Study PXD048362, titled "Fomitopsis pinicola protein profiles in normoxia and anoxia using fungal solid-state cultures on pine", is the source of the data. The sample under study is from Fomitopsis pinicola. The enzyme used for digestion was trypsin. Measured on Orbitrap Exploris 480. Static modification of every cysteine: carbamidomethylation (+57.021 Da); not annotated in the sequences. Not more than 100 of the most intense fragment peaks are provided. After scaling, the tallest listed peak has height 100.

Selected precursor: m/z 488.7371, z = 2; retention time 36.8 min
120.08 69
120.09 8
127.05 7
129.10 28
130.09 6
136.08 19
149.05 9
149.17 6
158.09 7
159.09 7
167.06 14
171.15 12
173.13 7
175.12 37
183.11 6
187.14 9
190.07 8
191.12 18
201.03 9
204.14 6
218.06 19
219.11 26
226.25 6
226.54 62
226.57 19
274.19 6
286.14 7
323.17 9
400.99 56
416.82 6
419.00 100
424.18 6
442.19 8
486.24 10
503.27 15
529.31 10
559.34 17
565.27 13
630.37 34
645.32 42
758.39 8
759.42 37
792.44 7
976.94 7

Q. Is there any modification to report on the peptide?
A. None to report.

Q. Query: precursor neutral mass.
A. 975.460 Da, obtained as 2 × (m/z − 1.00728).

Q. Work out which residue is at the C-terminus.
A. Arginine, i.e. R.

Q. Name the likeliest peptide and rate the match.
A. GCEAWVVR [99%]

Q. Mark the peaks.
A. 175.12 = y1, 274.19 = y2, 559.34 = y4, 630.37 = y5, 759.42 = y6, 218.06 = b2, 158.09 = y1-NH3, 190.07 = a2, 159.09 = immonium W